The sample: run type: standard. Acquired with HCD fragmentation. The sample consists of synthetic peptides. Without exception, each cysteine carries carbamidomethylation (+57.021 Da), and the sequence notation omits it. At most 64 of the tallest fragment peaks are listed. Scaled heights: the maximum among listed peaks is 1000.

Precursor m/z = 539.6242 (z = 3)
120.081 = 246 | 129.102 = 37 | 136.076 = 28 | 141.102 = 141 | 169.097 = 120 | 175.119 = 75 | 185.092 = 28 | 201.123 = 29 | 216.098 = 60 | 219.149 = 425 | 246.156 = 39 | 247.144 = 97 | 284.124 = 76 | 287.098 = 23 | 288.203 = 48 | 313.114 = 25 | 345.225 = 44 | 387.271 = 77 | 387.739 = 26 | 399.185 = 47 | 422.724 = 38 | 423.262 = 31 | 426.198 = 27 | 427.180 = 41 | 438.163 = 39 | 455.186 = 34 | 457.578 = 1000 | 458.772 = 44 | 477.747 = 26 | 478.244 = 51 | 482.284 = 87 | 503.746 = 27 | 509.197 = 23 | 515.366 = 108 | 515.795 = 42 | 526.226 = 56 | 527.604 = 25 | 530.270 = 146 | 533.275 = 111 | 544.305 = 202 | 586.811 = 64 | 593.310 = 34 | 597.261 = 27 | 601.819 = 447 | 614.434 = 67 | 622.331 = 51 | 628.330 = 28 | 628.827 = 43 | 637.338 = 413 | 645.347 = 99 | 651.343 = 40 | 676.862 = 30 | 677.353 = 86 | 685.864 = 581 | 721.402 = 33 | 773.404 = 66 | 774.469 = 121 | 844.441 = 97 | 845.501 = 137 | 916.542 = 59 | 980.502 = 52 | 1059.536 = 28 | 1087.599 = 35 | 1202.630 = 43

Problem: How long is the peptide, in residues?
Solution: 15 residues long.

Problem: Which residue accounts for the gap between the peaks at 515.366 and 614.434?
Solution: The match is valine (V): gap 99.068, residue mass 99.068.

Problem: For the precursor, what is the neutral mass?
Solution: It is 1615.851 Da, since (m/z − 1.00728) × 3 gives that value.

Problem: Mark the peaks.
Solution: 175.119 y1, 288.203 y2, 387.271 y3, 515.366 y4, 614.434 y5, 774.469 y6, 387.739 y6++, 845.501 y7, 916.542 y8, 458.772 y8++, 515.795 y9++, 1087.599 y10, 544.305 y10++, 1202.630 y11, 601.819 y11++, 637.338 y12++, 685.864 y13++, 457.578 y13+++, 247.144 b2, 593.310 y11-NH3++, 628.330 y12-H2O++, 628.827 y12-NH3++, 676.862 y13-H2O++, 677.353 y13-NH3++, 219.149 a2, 141.102 internal PA-CO, 169.097 internal PA, 284.124 internal PAD, 287.098 internal DGN, 455.186 internal PADGN, 526.226 internal PADGNA, 120.081 immonium F

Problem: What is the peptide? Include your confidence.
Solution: FVPADGNAACVKVLR
Probability correct: 99%